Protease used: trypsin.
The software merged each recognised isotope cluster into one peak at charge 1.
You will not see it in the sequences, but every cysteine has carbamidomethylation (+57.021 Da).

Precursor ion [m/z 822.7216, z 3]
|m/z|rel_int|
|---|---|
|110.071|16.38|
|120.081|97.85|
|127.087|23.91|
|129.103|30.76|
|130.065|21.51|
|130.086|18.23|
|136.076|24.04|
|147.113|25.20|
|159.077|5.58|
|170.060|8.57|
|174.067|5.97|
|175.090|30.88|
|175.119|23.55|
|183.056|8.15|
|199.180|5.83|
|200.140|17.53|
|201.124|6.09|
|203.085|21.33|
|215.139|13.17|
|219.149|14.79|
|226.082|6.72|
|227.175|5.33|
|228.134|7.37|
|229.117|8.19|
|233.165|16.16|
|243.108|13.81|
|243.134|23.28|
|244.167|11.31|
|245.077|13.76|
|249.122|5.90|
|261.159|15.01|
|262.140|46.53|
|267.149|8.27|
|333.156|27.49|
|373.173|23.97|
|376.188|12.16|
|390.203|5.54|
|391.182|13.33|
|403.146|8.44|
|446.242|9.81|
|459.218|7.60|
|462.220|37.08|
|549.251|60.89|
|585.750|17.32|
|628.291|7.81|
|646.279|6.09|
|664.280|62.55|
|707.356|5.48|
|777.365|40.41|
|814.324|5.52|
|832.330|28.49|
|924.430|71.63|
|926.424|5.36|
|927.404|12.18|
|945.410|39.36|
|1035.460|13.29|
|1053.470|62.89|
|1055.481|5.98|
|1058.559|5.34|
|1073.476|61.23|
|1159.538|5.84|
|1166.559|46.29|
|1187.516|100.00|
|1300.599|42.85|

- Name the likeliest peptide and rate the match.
  AMEFHDTLQNLLEFLDSAEDK (prob. 99%)

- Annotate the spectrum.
  110.071 = imm(H), 120.081 = imm(F), 129.103 = y1-H2O, 130.086 = y1-NH3, 147.113 = y1, 159.077 = int. SA, 175.090 = a2, 199.180 = int. LL-CO, 200.140 = int. NL-CO, 201.124 = int. LD-CO, 203.085 = b2, 215.139 = int. TL, 227.175 = int. LL, 228.134 = int. NL, 229.117 = int. LD, 233.165 = int. FL-CO, 243.108 = int. QN, 243.134 = int. LE, 245.077 = int. ED, 261.159 = int. FL, 262.140 = y2, 373.173 = y3-H2O, 376.188 = int. FLD, 390.203 = int. LEF, 391.182 = y3, 403.146 = int. DSAE, 462.220 = y4, 549.251 = y5, 585.750 = b10-NH3²⁺, 664.280 = y6, 777.365 = y7, 814.324 = b7-H2O, 832.330 = b7, 924.430 = y8, 927.404 = b8-H2O, 945.410 = b8, 1035.460 = y9-H2O, 1053.470 = y9, 1073.476 = b9, 1166.559 = y10, 1187.516 = b10, 1300.599 = b11

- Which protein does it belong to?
  Uncharacterized protein LOC118277469 isoform X1 (LOC118277469, A0A9R0EX24, Spodoptera frugiperda), residues 7861 to 7881; it is shared, with other genes numbering 1.

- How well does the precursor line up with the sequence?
  The calculated value is m/z 822.7213, and the resulting error is +0.4 ppm.

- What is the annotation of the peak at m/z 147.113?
  m/z 147.113 is identified as y1, representing the last residue (K), charge 1+.

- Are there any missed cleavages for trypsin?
  The peptide contains none.